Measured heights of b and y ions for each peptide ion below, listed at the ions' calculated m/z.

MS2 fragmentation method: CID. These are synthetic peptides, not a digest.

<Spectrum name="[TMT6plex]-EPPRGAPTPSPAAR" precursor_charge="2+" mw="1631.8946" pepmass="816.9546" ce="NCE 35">
<peakList>
<ion mz="359.213" intensity="6" annotation="b1+"/>
<ion mz="414.246" intensity="1" annotation="y4+"/>
<ion mz="540.799" intensity="3" annotation="y11++"/>
<ion mz="589.325" intensity="1" annotation="y12++"/>
<ion mz="598.331" intensity="2" annotation="y6+"/>
<ion mz="637.852" intensity="100" annotation="y13++"/>
<ion mz="694.380" intensity="3" annotation="b12++"/>
<ion mz="709.419" intensity="3" annotation="b4+"/>
<ion mz="729.899" intensity="5" annotation="b13++"/>
<ion mz="766.441" intensity="5" annotation="b5+"/>
<ion mz="796.431" intensity="7" annotation="y8+"/>
<ion mz="867.468" intensity="1" annotation="y9+"/>
<ion mz="924.490" intensity="7" annotation="y10+"/>
<ion mz="1274.696" intensity="2" annotation="y13+"/>
<ion mz="1458.790" intensity="4" annotation="b13+"/>
</peakList>
</Spectrum>

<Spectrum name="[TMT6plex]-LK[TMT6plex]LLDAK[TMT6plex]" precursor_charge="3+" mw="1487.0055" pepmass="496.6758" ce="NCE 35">
<peakList>
<ion mz="188.642" intensity="1" annotation="y1++"/>
<ion mz="343.254" intensity="6" annotation="b1+"/>
<ion mz="350.760" intensity="23" annotation="b2++"/>
<ion mz="376.276" intensity="7" annotation="y1+"/>
<ion mz="407.302" intensity="40" annotation="b3++"/>
<ion mz="447.313" intensity="76" annotation="y2+"/>
<ion mz="463.844" intensity="43" annotation="b4++"/>
<ion mz="521.357" intensity="100" annotation="b5++"/>
<ion mz="556.876" intensity="6" annotation="b6++"/>
<ion mz="562.340" intensity="28" annotation="y3+"/>
<ion mz="573.387" intensity="25" annotation="y6++"/>
<ion mz="675.424" intensity="12" annotation="y4+"/>
<ion mz="700.512" intensity="2" annotation="b2+"/>
<ion mz="788.508" intensity="8" annotation="y5+"/>
<ion mz="813.596" intensity="1" annotation="b3+"/>
<ion mz="1041.707" intensity="5" annotation="b5+"/>
</peakList>
</Spectrum>

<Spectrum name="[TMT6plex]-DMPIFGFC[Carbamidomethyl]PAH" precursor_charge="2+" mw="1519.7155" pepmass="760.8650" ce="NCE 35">
<peakList>
<ion mz="324.167" intensity="38" annotation="y3+"/>
<ion mz="345.197" intensity="35" annotation="b1+"/>
<ion mz="474.723" intensity="2" annotation="y8++"/>
<ion mz="476.238" intensity="15" annotation="b2+"/>
<ion mz="484.197" intensity="14" annotation="y4+"/>
<ion mz="573.290" intensity="3" annotation="b3+"/>
<ion mz="631.266" intensity="6" annotation="y5+"/>
<ion mz="686.374" intensity="46" annotation="b4+"/>
<ion mz="688.287" intensity="23" annotation="y6+"/>
<ion mz="833.443" intensity="32" annotation="b5+"/>
<ion mz="835.356" intensity="20" annotation="y7+"/>
<ion mz="890.464" intensity="31" annotation="b6+"/>
<ion mz="948.440" intensity="2" annotation="y8+"/>
<ion mz="1037.533" intensity="55" annotation="b7+"/>
<ion mz="1045.492" intensity="19" annotation="y9+"/>
<ion mz="1176.533" intensity="27" annotation="y10+"/>
<ion mz="1197.563" intensity="100" annotation="b8+"/>
<ion mz="1294.616" intensity="2" annotation="b9+"/>
<ion mz="1365.653" intensity="90" annotation="b10+"/>
</peakList>
</Spectrum>

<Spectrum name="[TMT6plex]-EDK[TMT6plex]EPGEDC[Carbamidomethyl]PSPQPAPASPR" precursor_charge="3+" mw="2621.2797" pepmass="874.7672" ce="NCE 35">
<peakList>
<ion mz="359.213" intensity="10" annotation="b1+"/>
<ion mz="416.252" intensity="3" annotation="b3++"/>
<ion mz="460.751" intensity="3" annotation="y9++"/>
<ion mz="474.240" intensity="19" annotation="b2+"/>
<ion mz="480.774" intensity="23" annotation="b4++"/>
<ion mz="527.294" intensity="17" annotation="y5+"/>
<ion mz="529.300" intensity="2" annotation="b5++"/>
<ion mz="552.793" intensity="3" annotation="y11++"/>
<ion mz="557.811" intensity="5" annotation="b6++"/>
<ion mz="598.331" intensity="2" annotation="y6+"/>
<ion mz="622.332" intensity="17" annotation="b7++"/>
<ion mz="632.809" intensity="3" annotation="y12++"/>
<ion mz="679.846" intensity="100" annotation="b8++"/>
<ion mz="695.383" intensity="47" annotation="y7+"/>
<ion mz="759.861" intensity="29" annotation="b9++"/>
<ion mz="808.387" intensity="6" annotation="b10++"/>
<ion mz="823.442" intensity="3" annotation="y8+"/>
<ion mz="831.498" intensity="7" annotation="b3+"/>
<ion mz="851.903" intensity="12" annotation="b11++"/>
<ion mz="920.495" intensity="31" annotation="y9+"/>
<ion mz="960.540" intensity="13" annotation="b4+"/>
<ion mz="964.459" intensity="33" annotation="b13++"/>
<ion mz="1007.527" intensity="6" annotation="y10+"/>
<ion mz="1012.985" intensity="2" annotation="b14++"/>
<ion mz="1048.504" intensity="17" annotation="b15++"/>
<ion mz="1075.031" intensity="28" annotation="y18++"/>
<ion mz="1104.580" intensity="26" annotation="y11+"/>
<ion mz="1132.544" intensity="9" annotation="y19++"/>
<ion mz="1176.065" intensity="3" annotation="b18++"/>
<ion mz="1224.591" intensity="5" annotation="b19++"/>
<ion mz="1243.657" intensity="4" annotation="b7+"/>
<ion mz="1264.610" intensity="42" annotation="y12+"/>
<ion mz="1358.684" intensity="7" annotation="b8+"/>
<ion mz="1379.637" intensity="5" annotation="y13+"/>
<ion mz="1518.715" intensity="4" annotation="b9+"/>
<ion mz="1662.754" intensity="7" annotation="y16+"/>
<ion mz="1702.799" intensity="2" annotation="b11+"/>
</peakList>
</Spectrum>